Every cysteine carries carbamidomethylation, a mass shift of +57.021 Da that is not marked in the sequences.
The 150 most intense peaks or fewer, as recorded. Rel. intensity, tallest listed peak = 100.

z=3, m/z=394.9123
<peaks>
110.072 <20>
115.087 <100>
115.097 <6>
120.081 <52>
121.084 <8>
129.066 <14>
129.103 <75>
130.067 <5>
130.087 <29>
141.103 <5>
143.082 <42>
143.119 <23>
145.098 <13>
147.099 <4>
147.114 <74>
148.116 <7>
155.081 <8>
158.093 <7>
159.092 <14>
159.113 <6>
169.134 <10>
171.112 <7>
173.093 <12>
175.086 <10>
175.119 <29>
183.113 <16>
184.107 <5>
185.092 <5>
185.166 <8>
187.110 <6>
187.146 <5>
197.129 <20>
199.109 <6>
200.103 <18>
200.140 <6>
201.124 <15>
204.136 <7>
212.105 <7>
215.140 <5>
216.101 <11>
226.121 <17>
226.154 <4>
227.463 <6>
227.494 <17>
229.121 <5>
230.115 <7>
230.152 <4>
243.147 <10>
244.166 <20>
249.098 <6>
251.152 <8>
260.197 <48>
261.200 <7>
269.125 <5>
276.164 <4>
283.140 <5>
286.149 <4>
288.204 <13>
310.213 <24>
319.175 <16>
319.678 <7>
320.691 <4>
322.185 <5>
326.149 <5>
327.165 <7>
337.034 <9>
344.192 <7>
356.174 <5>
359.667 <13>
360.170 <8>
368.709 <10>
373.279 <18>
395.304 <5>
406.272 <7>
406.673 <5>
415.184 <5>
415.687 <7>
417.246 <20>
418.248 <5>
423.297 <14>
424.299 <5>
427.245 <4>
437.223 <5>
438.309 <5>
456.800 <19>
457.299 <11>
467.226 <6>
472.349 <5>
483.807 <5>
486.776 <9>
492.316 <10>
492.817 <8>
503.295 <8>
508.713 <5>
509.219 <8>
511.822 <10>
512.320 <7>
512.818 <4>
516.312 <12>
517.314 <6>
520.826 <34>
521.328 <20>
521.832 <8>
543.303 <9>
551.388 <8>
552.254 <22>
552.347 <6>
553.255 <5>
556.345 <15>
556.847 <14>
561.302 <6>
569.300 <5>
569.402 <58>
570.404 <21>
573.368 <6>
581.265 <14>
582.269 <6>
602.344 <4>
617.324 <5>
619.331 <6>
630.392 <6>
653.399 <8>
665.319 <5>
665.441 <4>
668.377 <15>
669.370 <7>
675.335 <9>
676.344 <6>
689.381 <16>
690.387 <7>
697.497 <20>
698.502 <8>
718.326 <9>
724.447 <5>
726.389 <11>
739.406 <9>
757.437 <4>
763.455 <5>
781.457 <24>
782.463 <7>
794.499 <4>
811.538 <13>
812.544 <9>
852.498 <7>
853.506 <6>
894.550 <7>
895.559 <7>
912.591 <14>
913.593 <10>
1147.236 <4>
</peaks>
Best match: AAGATNKPVLLK
ID confidence: confident
Also possible: none close
PTMs: none
Elemental formula: C53H95N15O15
Monoisotopic mass: 1181.7132 Da
Cleavages seen: 11 of 11
Measured neutral mass: 1181.715 Da
Fragment ions:
115.09 → a2
129.10 → y1-H2O
130.09 → y1-NH3
143.08 → b2
147.11 → y1
148.12 → y1 M+1
187.15 → y3++
200.10 → b3
212.11 → int. GAT-H2O
230.12 → int. GAT
260.20 → y2
261.20 → y2 M+1
310.21 → int. PVL
344.19 → int. TNK
373.28 → y3
406.27 → y7++
423.30 → int. PVLL
424.30 → int. PVLL M+1
438.31 → int. KPVL
456.80 → y8++
457.30 → y8++ M+1
472.35 → y4
483.81 → y9-NH3++
492.32 → y9++
492.82 → y9++ M+1
511.82 → y10-H2O++
512.32 → y10-H2O++ M+1
512.82 → y10-H2O++ M+2
520.83 → y10++
521.33 → y10++ M+1
521.83 → y10++ M+2
556.35 → y11++
556.85 → y11++ M+1
569.40 → y5
570.40 → y5 M+1
697.50 → y6
698.50 → y6 M+1
811.54 → y7
812.54 → y7 M+1
895.56 → y8-NH3
912.59 → y8
913.59 → y8 M+1

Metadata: Digestion enzyme: trypsin. The spectra come from Q Exactive HF, and fragmentation was by HCD.